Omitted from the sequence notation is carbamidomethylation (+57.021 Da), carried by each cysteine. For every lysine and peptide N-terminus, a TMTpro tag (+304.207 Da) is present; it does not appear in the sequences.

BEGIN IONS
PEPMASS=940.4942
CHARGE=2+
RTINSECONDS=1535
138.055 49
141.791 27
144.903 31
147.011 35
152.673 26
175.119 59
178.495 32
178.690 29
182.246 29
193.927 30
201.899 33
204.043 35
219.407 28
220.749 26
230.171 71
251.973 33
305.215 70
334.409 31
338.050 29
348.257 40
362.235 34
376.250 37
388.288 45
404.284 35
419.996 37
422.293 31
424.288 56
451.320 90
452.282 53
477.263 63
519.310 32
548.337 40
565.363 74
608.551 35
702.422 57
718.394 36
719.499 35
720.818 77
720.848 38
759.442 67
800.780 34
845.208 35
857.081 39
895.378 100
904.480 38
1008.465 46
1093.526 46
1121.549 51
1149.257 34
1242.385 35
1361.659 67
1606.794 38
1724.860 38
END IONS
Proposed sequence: GDECELLGHNK 99%
Formula: C67[13C]14H132N18[15N]4O26S | Calculated monoisotopic mass: 1878.9755 Da | Precursor error: -0.9 ppm | Matched intensity: 30% | Cleavages seen: 8 of 10 | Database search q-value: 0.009 | Order taken from the database: E3-E5
Matched peaks:
m/z 305.22: intact tag
m/z 362.24: b1
m/z 451.32: y1
m/z 477.26: b2
m/z 548.34: y2-NH3
m/z 565.36: y2
m/z 702.42: y3
m/z 759.44: y4
m/z 895.38: b5
m/z 1008.47: b6
m/z 1121.55: b7

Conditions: The sample was obtained from Rattus norvegicus. The sample: material: whole brain. The digestion used trypsin. Recorded with HCD fragmentation (instrument: Orbitrap Fusion).